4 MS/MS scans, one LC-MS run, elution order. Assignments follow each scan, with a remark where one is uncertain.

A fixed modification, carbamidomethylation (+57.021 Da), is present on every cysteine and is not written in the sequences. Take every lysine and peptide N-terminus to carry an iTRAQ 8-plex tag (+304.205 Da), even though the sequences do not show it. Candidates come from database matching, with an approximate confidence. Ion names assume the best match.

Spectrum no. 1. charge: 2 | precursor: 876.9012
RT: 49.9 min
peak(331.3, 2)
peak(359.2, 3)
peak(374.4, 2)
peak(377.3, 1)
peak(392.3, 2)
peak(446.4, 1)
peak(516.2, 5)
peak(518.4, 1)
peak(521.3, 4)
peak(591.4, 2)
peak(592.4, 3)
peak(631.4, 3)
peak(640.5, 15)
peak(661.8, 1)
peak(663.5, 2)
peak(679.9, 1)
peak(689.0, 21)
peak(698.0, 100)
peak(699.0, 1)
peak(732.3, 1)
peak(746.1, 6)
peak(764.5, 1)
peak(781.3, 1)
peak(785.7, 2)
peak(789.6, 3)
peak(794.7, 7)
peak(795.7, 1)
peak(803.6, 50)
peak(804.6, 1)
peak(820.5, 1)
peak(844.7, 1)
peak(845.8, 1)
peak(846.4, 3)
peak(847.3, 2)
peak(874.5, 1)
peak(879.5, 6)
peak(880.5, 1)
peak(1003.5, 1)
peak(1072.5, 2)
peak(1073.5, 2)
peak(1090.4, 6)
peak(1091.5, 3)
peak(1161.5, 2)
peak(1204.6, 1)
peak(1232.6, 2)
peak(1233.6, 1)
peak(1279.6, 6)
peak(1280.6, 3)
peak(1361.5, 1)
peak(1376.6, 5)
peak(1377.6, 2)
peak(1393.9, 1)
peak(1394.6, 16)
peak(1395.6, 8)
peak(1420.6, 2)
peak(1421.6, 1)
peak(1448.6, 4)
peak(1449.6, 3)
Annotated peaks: no assignments
What it could be: none found

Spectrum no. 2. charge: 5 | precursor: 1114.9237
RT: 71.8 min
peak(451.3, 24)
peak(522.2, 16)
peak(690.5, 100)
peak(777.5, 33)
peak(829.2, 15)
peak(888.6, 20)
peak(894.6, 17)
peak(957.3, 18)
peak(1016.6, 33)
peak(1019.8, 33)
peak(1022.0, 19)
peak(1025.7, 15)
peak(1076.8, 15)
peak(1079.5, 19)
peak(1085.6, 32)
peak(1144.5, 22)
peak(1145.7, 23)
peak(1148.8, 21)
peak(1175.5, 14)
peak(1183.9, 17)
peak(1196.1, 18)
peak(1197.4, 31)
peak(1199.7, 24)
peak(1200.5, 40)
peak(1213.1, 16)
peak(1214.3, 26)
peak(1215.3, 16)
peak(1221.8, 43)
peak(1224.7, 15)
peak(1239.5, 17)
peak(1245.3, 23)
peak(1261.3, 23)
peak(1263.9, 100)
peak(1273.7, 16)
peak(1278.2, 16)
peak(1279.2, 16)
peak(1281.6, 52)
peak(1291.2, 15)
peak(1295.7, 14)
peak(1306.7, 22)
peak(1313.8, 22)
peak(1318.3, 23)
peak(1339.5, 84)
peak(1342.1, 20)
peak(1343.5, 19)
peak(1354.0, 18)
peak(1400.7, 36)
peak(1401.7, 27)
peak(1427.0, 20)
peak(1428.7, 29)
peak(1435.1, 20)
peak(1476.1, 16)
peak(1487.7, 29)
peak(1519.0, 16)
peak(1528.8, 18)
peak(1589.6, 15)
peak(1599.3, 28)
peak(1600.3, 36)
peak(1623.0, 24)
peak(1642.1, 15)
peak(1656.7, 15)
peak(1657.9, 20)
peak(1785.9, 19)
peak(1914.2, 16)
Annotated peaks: no assignments
What it could be: unidentified

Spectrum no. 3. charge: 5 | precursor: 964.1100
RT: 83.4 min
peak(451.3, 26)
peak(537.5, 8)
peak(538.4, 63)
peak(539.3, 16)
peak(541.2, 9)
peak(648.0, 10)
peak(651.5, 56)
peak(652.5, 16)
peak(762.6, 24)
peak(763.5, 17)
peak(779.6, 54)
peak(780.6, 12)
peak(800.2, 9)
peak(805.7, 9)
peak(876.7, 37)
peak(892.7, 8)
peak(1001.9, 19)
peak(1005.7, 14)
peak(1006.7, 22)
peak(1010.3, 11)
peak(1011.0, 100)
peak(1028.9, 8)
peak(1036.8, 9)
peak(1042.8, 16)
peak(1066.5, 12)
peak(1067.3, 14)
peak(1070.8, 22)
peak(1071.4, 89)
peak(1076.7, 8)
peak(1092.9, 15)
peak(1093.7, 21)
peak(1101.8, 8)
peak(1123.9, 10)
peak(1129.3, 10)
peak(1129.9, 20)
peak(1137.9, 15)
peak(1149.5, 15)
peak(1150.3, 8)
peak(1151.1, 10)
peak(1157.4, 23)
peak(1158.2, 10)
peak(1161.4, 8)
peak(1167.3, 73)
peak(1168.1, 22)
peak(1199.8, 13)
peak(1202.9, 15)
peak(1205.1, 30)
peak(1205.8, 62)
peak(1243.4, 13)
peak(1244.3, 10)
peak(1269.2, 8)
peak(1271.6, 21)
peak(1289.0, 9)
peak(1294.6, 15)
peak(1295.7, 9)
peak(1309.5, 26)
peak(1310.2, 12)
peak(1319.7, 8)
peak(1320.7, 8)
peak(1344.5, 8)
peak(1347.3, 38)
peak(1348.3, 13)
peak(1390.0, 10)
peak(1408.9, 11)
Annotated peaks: no assignments
What it could be: no reliable match

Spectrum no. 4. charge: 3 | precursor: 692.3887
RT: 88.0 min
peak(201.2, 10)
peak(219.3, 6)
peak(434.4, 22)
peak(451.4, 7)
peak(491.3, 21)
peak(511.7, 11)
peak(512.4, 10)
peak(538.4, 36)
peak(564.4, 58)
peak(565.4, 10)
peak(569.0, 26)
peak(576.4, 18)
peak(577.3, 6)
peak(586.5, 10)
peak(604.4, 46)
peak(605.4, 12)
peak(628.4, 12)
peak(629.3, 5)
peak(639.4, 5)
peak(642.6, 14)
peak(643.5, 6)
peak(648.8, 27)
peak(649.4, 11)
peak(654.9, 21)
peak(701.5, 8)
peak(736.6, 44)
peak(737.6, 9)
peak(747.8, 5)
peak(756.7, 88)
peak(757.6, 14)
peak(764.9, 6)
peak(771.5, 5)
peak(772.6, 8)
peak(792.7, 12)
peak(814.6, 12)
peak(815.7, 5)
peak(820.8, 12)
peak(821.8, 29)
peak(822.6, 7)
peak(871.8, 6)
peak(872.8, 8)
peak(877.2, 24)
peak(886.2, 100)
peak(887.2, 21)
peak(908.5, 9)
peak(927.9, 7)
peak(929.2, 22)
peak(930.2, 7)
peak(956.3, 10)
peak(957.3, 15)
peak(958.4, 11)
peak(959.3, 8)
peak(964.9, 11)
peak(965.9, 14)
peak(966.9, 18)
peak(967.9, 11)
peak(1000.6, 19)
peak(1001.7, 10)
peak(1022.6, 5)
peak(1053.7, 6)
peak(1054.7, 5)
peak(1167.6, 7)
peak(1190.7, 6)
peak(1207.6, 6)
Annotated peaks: y(8) (771.5), b(9)²⁺ (569.0), b(10) +A (1207.6), b(10)²⁺ (604.4), b(13)²⁺ +PAP (736.6), b(16)²⁺ +PAM (886.2)
What it could be: {"GLVIPPTPGAPAPPAMAVD": "60%", "ESRGRGSNEPHIK": "5%"}
More than one sequence is compatible with the scan.

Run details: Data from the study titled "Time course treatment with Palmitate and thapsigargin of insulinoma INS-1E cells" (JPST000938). Taxon: Rattus rattus. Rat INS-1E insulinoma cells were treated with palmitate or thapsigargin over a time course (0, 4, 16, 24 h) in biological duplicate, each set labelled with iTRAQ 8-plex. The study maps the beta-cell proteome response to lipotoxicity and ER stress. Sample conditions: material: INS-1E insulinoma cells; strain: INS-1E. The protein sample was treated with trypsin for digestion. Fragmentation by CID; spectra measured on LTQ Orbitrap Velos. Fragment tolerance: 0.5 m/z.